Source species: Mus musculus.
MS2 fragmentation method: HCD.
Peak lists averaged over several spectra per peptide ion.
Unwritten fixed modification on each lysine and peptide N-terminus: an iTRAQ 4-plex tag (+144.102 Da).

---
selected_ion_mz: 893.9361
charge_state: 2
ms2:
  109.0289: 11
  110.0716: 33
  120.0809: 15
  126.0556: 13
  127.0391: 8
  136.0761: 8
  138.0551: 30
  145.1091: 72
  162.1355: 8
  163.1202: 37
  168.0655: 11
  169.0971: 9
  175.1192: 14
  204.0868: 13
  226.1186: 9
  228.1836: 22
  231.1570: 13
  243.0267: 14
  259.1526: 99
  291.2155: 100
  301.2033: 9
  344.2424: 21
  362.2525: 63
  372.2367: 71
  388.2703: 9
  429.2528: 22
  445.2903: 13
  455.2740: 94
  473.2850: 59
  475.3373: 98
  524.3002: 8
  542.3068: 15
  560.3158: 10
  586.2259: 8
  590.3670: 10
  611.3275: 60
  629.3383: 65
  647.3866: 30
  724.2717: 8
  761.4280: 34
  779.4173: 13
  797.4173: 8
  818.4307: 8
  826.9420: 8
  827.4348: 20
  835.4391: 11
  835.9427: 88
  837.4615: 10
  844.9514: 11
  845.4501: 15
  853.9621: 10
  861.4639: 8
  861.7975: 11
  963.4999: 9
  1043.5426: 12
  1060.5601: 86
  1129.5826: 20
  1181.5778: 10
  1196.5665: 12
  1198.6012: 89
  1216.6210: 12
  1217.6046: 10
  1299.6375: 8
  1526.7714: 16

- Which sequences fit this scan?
  NLTSS[Phospho]PAMNGDLAK, probability 98%

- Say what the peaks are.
  291.2155: y1, 259.1526: b1, 475.3373: y3, 455.2740: b3-18, 1060.5601: y9, 145.1091: cleaved tag, 372.2367: b2, 629.3383: b5-98, 362.2525: y2, 473.2850: b3, 761.4280: y6, 647.3866: y5, 344.2424: a2, 1129.5826: y10-98, 845.4501: prec-98(2+) isotope, 542.3068: b4-18, 231.1570: a1, 445.2903: a3, 1216.6210: y11-98, 1043.5426: y9-17, 844.9514: prec-98(2+), 590.3670: y4, 560.3158: b4, 1217.6046: y11-98 isotope, 169.0971: internal PA, 963.4999: y8, 586.2259: internal PAMNGD

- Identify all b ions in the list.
  b1, b2, b3 and b4.

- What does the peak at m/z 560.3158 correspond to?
  The peak at m/z 560.3158 comes from b4, that is, the first 4 residues (NLTS), charge 1+.

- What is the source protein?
  182 kDa tankyrase-1-binding protein (Tnks1bp1, P58871), residues 243 to 256.

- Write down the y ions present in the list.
  y1, y2, y3, y4, y5, y6, y8 and y9.